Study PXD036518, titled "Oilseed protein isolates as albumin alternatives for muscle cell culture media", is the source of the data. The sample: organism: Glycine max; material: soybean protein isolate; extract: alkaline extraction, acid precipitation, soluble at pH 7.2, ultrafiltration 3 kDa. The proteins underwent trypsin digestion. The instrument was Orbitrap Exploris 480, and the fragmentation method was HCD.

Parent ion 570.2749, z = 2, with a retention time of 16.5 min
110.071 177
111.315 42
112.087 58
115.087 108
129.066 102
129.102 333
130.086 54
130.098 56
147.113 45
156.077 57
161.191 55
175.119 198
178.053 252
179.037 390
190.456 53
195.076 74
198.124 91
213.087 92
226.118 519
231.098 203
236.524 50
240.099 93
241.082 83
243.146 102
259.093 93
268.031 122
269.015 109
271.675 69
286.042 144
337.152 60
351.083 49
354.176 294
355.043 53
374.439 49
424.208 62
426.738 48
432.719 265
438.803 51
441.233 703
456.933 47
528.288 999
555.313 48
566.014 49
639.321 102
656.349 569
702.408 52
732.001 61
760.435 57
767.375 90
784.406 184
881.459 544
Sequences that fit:
- EEPQQPQQR | 0.99
Modified residues: none
Formula: C46H74N16O18
Precursor error: -1.3 ppm
Share of listed intensity explained: 60%
Backbone bonds with an ion: 5 of 8
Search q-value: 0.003
Protein: Glycinin G1 (GY1, P04776)
Position in protein: 112-120
Protein's organism: Glycine max
Observed mass: 1138.535 Da
Termini: one end was not made by the enzyme
Residues whose order the peaks leave open: P6-Q8
Peak assignments:
112.087	Imm-R-17
175.119	y(1)
198.124	PQ-28 internal
226.118	PQ internal
231.098	a(2)
241.082	b(2)-18
259.093	b(2)
354.176	PQQ internal
432.719	y(7)-17^2
441.233	y(7)^2
528.288	y(4)
639.321	y(5)-17
656.349	y(5)
767.375	y(6)-17
784.406	y(6)
881.459	y(7)